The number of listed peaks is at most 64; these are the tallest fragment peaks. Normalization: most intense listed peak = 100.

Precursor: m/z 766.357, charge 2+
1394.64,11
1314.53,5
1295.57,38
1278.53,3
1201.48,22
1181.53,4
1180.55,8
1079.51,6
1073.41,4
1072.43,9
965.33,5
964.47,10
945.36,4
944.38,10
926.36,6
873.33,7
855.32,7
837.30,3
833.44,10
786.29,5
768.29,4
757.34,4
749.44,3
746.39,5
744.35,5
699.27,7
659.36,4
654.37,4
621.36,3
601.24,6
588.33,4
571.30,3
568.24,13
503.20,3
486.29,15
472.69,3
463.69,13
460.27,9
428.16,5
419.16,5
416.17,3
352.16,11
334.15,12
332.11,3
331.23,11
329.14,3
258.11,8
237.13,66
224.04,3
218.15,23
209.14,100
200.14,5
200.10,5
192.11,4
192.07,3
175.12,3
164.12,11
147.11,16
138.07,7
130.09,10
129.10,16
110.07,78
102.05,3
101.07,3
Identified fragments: y1 147.11, y2 218.15, y3 331.23, y4 460.27, y5 588.33, y7 746.39, y8 833.44, y9 964.47, y10 1079.51, y11 1180.55, y12 1295.57, y13 1394.64, b2 237.13, b3 352.16, b5 568.24, b6 699.27, b8 873.33, b9 944.38, b9²⁺ 472.69, b10 1072.43, b11 1201.48, b11²⁺ 601.24, y1-H2O 129.10, y1-NH3 130.09, y2-H2O 200.14, y5-NH3 571.30, y12-NH3 1278.53, b3-H2O 334.15, b7-H2O 768.29, b8-H2O 855.32, b8-H2O²⁺ 428.16, b9-H2O 926.36, b9-H2O²⁺ 463.69, a2 209.14, int(AQ) 200.10, int(QE) 258.11, int(DTD) 332.11, immonium Q 101.07, immonium E 102.05, immonium H 110.07
ID: HVDTDMSSAQEIAK (prob. 99%)
Calculated monoisotopic mass: 1530.6984 Da
Intensity explained: 84%
Cleavages seen: 13 of 13
Measured neutral mass: 1530.699 Da
Order taken from the database: none

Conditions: The digest was prepared with trypsin. Note that the instrument was Q Exactive HF.